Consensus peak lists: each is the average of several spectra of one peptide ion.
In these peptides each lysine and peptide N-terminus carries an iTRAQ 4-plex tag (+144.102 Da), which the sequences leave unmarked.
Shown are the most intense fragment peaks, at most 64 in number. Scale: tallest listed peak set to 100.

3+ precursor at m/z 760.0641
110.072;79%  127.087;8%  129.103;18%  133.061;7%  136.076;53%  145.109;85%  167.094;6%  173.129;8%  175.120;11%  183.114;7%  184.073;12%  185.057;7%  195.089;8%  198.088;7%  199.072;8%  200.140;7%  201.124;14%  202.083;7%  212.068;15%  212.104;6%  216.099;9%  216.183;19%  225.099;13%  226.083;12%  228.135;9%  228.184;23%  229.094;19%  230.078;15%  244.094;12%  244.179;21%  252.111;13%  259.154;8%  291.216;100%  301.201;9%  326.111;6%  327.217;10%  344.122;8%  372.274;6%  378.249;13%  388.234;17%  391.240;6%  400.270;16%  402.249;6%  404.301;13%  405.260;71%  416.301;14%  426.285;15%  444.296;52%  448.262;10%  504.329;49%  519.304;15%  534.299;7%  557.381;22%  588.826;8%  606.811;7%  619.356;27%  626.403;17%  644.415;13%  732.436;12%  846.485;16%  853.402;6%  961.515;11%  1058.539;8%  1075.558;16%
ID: VTVISHNNGHNDNLDVNK - very high
Elemental formula: C90[13C]6H156N30[15N]2O32
Calculated mass: 2277.1705 Da
Protein's organism: Plasmodium falciparum
Order not shown by the fragments: T2-V3, N8-G9
Peak identities:
- 110.07: H immonium
- 145.11: tag ion
- 167.09: int. GH-CO
- 173.13: int. TV-CO
- 183.11: int. TV-H2O
- 195.09: int. GH
- 200.14: int. NL-CO
- 201.12: int. TV
- 202.08: int. ND-CO
- 216.18: a1
- 225.10: int. SH
- 228.14: int. NL
- 229.09: int. NN
- 230.08: int. ND
- 244.18: b1
- 252.11: int. HN
- 291.22: y1
- 327.22: b2-H2O
- 344.12: int. NDN
- 388.23: y2-NH3
- 391.24: b6²⁺
- 405.26: y2
- 416.30: a3
- 426.29: b3-H2O
- 444.30: b3
- 448.26: b7²⁺
- 504.33: y3
- 557.38: b4
- 606.81: y9²⁺
- 619.36: y4
- 626.40: b5-H2O
- 644.42: b5
- 732.44: y5
- 846.49: y6
- 961.52: y7
- 1058.54: y8-NH3
- 1075.56: y8

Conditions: In terms of species, the sample is from Plasmodium falciparum. Fragmented by HCD.